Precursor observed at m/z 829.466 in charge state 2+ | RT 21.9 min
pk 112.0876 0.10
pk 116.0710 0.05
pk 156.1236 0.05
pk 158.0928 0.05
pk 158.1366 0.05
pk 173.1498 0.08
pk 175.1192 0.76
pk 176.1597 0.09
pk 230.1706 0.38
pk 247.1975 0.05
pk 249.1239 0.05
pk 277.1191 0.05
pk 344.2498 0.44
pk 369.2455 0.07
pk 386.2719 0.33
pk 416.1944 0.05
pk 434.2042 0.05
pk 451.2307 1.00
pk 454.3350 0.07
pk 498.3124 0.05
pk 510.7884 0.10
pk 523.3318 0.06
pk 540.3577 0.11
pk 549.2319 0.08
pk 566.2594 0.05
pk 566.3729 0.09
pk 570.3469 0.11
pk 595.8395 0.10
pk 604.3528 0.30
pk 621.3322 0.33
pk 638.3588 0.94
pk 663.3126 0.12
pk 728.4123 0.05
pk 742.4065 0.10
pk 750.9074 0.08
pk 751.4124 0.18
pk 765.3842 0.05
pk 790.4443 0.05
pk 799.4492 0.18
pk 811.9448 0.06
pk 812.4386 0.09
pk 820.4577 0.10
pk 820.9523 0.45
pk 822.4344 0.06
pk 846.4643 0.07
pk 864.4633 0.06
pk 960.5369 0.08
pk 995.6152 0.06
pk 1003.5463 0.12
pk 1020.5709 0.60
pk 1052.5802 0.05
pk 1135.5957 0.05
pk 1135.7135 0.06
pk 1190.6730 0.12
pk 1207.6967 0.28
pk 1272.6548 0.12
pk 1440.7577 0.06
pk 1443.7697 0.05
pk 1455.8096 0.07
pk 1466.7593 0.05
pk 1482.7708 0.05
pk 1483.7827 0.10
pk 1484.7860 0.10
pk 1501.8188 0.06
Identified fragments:
175.1192	y(1)
451.2307	y(3)
566.2594	y(4)
663.3126	y(5)
1020.5709	y(6)
510.7884	y(6)(2+)
1135.5957	y(7)
1272.6548	y(8)
386.2719	b(1)
523.3318	b(2)
638.3588	b(3)
995.6152	b(4)
498.3124	b(4)(2+)
1207.6967	b(6)
604.3528	b(6)(2+)
742.4065	b(8)(2+)
158.0928	y(1)-NH3
434.2042	y(3)-NH3
549.2319	y(4)-NH3
1003.5463	y(6)-NH3
621.3322	b(3)-NH3
1190.6730	b(6)-NH3
595.8395	b(6)-NH3(2+)
820.4577	parent-H2O(2+)
820.9523	parent-NH3(2+)
249.1239	FE-CO internal
277.1191	FE internal
570.3469	DK(tmt)P internal
112.0876	Imm-R-NH3
230.1706	whole tag
Peptide call: (tmt)-RHDK(tmt)PDFER
Conf.: near certain, 99%
Other possibilities: n/a
Mods: a TMT 6/10/11-plex tag on the N-terminus and a TMT 6/10/11-plex tag on K4; Molecular formula: C67[13C]8H118N20[15N]2O20; Monoisotopic mass: 1656.9102 Da; Explained intensity: 71%; Cleavages seen: 7 of 8; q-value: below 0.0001; Protein's organism: Mus musculus; Measured neutral mass: 1656.917 Da

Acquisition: The sample derives from Mus musculus. Conditions of this sample: material: skeletal muscle. Digest: trypsin. Mass spectrometer used: Q Exactive HF.